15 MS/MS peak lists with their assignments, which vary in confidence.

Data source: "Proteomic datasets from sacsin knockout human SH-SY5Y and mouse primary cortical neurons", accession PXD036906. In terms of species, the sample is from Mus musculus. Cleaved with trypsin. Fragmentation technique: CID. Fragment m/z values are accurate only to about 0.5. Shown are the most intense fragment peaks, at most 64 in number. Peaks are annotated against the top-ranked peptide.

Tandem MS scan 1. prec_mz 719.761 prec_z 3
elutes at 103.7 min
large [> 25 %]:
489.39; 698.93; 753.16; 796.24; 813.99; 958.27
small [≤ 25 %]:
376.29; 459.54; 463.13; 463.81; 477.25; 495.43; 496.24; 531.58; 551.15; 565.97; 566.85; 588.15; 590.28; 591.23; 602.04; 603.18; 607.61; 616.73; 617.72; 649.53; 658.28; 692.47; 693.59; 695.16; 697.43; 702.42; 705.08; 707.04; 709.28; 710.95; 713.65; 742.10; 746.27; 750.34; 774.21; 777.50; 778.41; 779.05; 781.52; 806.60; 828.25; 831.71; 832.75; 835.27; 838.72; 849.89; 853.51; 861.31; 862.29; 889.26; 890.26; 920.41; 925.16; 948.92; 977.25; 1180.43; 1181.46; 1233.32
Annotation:
y1: 376.29
y6(2+): 463.13
b6(2+) or y2: 489.39
y3: 602.04
y3 13C: 603.18
b9(2+): 616.73
b12(2+): 778.41
y13-NH3(2+) or y13-H2O(2+): 796.24
y5: 828.25
b6: 977.25
y9: 1180.43
y9 13C: 1181.46
Sequence: [TMT6plex]-RYSLIDPASPPELLK[TMT6plex]
Match confidence: 55%

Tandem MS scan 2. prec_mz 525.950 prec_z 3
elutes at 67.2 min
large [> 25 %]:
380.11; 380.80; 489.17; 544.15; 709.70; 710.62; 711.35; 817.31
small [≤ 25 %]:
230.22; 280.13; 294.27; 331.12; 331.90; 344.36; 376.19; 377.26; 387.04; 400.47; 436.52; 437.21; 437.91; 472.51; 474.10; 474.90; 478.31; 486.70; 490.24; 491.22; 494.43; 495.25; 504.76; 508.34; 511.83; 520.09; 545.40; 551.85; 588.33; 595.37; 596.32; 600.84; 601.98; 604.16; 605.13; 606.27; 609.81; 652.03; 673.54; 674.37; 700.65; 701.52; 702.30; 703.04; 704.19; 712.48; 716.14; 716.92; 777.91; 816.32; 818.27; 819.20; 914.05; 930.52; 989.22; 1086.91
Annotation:
y1: 376.19
y4(2+): 380.11
y5(2+): 437.21
b4: 489.17
y2: 490.24
y2 13C: 491.22
precursor-H2O(3+): 520.09
b9(2+) or y7(2+): 544.15
b10(2+): 600.84
b7: 817.31
b7 13C: 818.27
Sequence: [Acetyl]-MEADITNLRNK[TMT6plex]
Match confidence: 60%

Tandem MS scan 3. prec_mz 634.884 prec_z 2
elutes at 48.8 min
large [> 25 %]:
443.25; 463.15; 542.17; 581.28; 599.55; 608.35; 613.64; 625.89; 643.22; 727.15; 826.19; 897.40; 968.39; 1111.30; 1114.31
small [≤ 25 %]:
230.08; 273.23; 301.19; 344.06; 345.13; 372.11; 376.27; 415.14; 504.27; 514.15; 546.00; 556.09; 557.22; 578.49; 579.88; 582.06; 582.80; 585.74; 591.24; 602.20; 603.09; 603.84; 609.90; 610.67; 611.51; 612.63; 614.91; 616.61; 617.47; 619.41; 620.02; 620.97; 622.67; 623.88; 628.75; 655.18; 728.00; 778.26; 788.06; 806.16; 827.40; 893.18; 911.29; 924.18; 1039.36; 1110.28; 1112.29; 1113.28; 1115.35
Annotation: -
Sequence: no confident match

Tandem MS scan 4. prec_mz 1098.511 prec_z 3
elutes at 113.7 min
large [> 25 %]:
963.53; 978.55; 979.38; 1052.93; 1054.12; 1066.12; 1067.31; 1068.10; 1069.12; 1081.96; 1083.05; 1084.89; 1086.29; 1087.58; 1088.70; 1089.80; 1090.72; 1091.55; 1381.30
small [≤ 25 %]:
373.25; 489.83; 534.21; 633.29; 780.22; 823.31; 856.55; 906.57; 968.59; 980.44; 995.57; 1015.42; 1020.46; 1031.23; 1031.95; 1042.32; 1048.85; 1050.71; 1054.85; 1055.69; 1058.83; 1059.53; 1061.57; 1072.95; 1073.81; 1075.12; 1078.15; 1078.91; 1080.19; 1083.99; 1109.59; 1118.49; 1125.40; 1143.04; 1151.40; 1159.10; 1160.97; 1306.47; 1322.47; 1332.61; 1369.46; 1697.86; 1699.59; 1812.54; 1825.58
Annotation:
y7(2+): 489.83
y3: 534.21
y4: 633.29
b5: 823.31
b13(2+): 906.57
y7: 978.55
b15(2+): 1020.46
precursor-H3PO4(3+): 1066.12
b16(2+): 1084.89
y17-H2O(2+): 1086.29
b17-H3PO4(2+): 1109.59
Sequence: [TMT6plex]-ESETFS[Phospho]DSS[Phospho]PIEIIDEFPTFVSAK[TMT6plex]
Match confidence: 25%
Next best: [TMT6plex]-ESETFSDS[Phospho]S[Phospho]PIEIIDEFPTFVSAK[TMT6plex] - 15%; [TMT6plex]-ES[Phospho]ETFSDSS[Phospho]PIEIIDEFPTFVSAK[TMT6plex] - 15%; [TMT6plex]-ESET[Phospho]FSDSS[Phospho]PIEIIDEFPTFVSAK[TMT6plex] - 5%
The peaks do not settle the modification site.

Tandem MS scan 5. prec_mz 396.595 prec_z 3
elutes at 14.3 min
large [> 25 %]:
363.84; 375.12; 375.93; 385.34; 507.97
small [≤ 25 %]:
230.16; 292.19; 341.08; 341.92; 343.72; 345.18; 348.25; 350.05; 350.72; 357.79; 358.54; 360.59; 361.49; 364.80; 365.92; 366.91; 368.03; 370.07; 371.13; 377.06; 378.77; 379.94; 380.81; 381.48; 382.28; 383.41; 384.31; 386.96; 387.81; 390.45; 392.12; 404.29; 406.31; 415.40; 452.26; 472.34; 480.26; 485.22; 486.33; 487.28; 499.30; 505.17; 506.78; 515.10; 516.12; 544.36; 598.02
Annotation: -
Sequence: unidentified

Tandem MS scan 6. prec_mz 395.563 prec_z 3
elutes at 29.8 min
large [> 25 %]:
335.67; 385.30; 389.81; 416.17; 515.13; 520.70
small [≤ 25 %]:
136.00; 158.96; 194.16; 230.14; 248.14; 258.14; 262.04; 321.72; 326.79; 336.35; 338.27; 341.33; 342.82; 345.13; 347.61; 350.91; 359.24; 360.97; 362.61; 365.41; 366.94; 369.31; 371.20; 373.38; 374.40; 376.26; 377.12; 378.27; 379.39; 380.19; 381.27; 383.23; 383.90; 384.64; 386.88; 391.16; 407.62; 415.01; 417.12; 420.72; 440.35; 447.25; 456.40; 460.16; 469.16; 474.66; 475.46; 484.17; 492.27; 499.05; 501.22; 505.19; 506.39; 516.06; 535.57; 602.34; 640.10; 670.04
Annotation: -
Sequence: not identified

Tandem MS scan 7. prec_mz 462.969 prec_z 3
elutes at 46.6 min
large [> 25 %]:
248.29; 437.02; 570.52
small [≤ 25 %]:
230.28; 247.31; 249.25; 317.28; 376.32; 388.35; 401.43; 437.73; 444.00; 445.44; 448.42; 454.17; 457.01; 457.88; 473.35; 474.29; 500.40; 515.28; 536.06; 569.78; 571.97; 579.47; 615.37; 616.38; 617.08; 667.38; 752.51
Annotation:
precursor-H2O(3+): 457.01
y6(2+) or b6(2+): 457.88
y2 or b2: 473.35
Sequence: [TMT6plex]-SRRTLAPK[TMT6plex]
Match confidence: 50%

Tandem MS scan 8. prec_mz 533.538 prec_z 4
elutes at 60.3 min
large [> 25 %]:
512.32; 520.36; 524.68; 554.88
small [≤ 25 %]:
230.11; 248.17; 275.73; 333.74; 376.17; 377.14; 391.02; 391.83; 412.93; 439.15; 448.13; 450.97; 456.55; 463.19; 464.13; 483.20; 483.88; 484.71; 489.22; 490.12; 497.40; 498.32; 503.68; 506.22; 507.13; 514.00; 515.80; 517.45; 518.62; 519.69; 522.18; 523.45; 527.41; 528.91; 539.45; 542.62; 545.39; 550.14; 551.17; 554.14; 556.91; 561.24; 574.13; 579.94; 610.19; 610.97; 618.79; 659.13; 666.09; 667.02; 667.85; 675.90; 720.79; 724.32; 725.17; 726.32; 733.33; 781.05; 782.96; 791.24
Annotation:
y1: 376.17
y1 13C: 377.14
y2: 463.19
y2 13C: 464.13
b7-H2O(2+): 515.80
b7(2+): 524.68
y3: 550.14
Sequence: [TMT6plex]-LPVQM[Oxidation]PHM[Oxidation]ESLGSSK[TMT6plex]
Match confidence: 30%

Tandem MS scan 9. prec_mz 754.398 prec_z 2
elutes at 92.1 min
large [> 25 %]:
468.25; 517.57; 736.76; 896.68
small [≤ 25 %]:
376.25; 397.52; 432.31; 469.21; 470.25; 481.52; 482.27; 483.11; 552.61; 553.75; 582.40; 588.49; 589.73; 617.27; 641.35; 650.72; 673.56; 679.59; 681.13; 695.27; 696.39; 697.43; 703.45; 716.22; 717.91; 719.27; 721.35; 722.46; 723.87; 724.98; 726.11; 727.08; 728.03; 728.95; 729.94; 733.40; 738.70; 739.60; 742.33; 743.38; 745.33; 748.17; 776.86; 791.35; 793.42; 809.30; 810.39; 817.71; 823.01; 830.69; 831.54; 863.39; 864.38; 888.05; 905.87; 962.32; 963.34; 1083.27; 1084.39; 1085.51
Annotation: -
Sequence: unassigned

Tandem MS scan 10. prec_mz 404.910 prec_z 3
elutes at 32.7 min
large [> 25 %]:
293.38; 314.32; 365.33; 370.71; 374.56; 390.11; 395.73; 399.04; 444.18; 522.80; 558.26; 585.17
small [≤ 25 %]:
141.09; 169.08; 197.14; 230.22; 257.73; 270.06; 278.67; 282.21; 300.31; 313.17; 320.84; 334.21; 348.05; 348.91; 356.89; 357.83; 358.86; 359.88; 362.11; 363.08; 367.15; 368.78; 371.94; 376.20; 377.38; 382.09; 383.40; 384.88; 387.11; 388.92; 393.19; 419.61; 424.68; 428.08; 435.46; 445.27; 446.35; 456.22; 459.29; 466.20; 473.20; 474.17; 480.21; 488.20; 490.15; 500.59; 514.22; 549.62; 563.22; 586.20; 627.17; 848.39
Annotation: -
Sequence: unknown

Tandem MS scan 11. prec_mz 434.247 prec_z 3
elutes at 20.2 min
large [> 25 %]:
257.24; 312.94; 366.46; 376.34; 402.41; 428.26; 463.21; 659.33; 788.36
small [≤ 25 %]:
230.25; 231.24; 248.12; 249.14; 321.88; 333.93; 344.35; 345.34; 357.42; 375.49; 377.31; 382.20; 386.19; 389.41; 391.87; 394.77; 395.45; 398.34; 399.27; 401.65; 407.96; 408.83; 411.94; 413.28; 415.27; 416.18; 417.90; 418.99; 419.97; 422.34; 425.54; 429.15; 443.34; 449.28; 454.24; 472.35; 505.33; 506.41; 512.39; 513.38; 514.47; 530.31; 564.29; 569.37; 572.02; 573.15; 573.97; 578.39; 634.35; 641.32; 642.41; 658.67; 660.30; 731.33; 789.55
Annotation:
y2(2+): 257.24
b1: 344.35
y1: 376.34
y1 13C: 377.31
b5(2+): 394.77
a2: 415.27
precursor-H2O(3+): 428.26
b2: 443.34
b6(2+): 463.21
b3-H2O: 512.39
y2: 513.38
y2 13C: 514.47
b3: 530.31
b4: 659.33
b4 13C: 660.30
b5: 788.36
b5 13C: 789.55
Sequence: [TMT6plex]-NVSEEHK[TMT6plex]
Match confidence: 85%

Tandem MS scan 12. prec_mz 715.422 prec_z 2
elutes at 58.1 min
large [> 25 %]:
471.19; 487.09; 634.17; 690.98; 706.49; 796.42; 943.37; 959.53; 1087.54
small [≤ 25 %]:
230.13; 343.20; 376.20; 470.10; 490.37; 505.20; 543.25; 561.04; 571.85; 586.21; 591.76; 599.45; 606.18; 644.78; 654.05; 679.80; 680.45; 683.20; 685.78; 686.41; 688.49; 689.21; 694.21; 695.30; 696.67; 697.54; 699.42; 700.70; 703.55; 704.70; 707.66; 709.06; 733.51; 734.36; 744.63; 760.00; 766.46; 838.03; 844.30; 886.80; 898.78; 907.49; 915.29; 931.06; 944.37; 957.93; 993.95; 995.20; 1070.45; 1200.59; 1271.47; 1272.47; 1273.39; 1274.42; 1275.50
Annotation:
b1: 343.20
y4-NH3: 470.10
b2: 471.19
y4: 487.09
y5: 586.21
a3: 606.18
b3: 634.17
y6: 699.42
precursor-H2O(2+): 706.49
y7: 796.42
b5: 844.30
b6: 943.37
b6 13C: 944.37
y8: 959.53
y9-NH3: 1070.45
y9: 1087.54
Sequence: [TMT6plex]-LQYPLVPQSR
Match confidence: 90%

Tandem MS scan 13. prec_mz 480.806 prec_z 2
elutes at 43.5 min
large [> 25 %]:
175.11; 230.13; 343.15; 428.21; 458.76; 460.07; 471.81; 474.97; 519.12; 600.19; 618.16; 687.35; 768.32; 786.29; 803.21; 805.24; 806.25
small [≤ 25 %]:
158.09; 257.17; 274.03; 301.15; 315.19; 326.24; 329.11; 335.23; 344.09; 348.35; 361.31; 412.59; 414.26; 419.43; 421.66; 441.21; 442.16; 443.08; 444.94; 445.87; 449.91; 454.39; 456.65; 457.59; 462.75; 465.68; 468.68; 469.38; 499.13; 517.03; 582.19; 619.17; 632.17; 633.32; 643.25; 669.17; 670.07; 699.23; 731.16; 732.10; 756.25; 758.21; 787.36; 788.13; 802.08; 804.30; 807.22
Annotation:
y1: 175.11
y2: 274.03
a1: 315.19
b1: 343.15
a2: 414.26
b2: 442.16
b2 13C: 443.08
precursor-H2O(2+): 471.81
b3: 499.13
y5: 519.12
b4-H2O: 582.19
b4: 600.19
y6: 618.16
y6 13C: 619.17
b5-H2O: 669.17
b5-H2O 13C: 670.07
b5: 687.35
b6-H2O: 768.32
b6: 786.29
b6 13C: 787.36
Sequence: [TMT6plex]-LVGTSVR
Match confidence: 85%

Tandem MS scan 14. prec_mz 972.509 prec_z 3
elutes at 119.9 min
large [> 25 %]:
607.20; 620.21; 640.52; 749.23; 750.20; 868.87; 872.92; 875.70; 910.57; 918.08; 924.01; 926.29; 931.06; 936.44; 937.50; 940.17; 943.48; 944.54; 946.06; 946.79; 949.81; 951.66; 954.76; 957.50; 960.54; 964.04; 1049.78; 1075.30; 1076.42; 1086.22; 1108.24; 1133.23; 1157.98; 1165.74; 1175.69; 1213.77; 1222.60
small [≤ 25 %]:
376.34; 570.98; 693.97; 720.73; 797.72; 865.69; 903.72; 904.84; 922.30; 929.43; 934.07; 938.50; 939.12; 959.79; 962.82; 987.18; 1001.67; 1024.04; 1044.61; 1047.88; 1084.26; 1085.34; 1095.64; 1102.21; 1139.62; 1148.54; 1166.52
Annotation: -
Sequence: none found

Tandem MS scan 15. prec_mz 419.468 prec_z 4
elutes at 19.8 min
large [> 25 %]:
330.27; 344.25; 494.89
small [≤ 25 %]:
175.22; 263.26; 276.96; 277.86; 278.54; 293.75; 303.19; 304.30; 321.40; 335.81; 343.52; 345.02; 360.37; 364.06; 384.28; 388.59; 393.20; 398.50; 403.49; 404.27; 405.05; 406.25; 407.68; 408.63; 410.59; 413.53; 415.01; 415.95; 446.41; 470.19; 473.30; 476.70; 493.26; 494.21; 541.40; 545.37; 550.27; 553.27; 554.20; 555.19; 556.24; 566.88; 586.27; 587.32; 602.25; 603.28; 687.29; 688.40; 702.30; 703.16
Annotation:
y4(2+): 263.26
y9(3+): 330.27
b4(2+): 344.25
y6(2+): 360.37
y7-H2O(2+): 408.63
precursor-H2O(4+): 415.01
y9(2+): 494.89
y10(2+): 545.37
b3: 586.27
b3 13C: 587.32
b4: 687.29
b4 13C: 688.40
Sequence: [TMT6plex]-DQLTPGDGHHVNR
Match confidence: 95%